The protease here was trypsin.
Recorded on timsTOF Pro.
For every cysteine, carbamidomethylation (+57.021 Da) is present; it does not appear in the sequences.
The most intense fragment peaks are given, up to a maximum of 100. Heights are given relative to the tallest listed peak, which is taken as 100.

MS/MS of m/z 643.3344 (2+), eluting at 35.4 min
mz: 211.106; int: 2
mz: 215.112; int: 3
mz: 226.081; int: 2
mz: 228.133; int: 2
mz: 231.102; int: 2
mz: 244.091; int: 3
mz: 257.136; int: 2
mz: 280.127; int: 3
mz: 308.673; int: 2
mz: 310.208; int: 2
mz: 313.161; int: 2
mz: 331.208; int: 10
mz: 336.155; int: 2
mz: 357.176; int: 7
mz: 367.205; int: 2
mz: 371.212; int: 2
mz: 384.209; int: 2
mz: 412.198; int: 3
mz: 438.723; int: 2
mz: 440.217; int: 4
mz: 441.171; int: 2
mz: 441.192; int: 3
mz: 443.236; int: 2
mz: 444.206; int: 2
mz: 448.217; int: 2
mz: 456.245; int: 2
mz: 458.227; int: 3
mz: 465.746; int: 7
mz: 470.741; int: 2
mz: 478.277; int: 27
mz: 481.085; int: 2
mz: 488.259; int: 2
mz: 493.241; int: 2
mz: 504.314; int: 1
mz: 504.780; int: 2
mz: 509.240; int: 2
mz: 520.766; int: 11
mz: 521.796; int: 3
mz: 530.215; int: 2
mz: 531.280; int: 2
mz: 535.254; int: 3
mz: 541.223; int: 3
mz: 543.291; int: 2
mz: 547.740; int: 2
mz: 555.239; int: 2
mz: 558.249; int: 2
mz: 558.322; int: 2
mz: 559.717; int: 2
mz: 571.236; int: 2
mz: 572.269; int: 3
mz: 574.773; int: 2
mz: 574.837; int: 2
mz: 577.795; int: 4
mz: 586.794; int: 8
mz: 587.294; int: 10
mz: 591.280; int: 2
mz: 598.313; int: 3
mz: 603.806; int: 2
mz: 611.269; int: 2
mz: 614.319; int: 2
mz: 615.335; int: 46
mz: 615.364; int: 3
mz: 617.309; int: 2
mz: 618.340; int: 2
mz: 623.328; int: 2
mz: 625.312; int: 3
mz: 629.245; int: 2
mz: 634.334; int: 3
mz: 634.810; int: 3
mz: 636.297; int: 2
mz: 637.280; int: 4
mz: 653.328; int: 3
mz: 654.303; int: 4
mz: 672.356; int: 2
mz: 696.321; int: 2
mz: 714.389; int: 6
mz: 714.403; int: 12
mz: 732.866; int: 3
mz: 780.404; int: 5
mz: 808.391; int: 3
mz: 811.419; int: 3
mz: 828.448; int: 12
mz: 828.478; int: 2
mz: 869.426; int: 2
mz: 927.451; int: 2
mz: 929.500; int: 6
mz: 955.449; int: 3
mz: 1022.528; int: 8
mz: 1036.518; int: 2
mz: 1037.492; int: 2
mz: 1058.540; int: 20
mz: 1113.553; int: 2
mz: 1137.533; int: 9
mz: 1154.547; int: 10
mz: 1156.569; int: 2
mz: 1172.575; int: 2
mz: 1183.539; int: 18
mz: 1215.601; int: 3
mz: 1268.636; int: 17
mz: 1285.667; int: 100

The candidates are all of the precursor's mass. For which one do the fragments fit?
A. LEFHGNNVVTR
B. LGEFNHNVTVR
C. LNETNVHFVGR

(C)
b and y ions matched in the spectrum: 2 for A, 2 for B and 15 for C.

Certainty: almost certain, 99%
Peak annotations: 211.106 b(2)-NH3, 215.112 y(2)-NH3, 226.081 int NE-H2O, 228.133 b(2), 244.091 int NE, 331.208 y(3), 357.176 b(3), 440.217 b(4)-H2O, 441.192 b(4)-NH3, 444.206 int ETNV, 456.245 y(8)-H2O 2+, 458.227 b(4), 478.277 y(4), 520.766 y(9)-H2O 2+, 555.239 b(5)-NH3, 572.269 b(5), 577.795 y(10)-H2O 2+, 586.794 y(10) 2+, 587.294 y(10) 2+ 13C, 598.313 y(5)-NH3, 615.335 y(5), 634.334 precursor-H2O 2+, 653.328 b(6)-H2O, 654.303 b(6)-NH3, 714.403 y(6), 780.404 a(7), 808.391 b(7), 811.419 y(7)-NH3, 828.448 y(7), 929.500 y(8), 955.449 b(8), 1036.518 b(9)-H2O, 1037.492 b(9)-NH3, 1058.540 y(9), 1172.575 y(10), 1285.667 precursor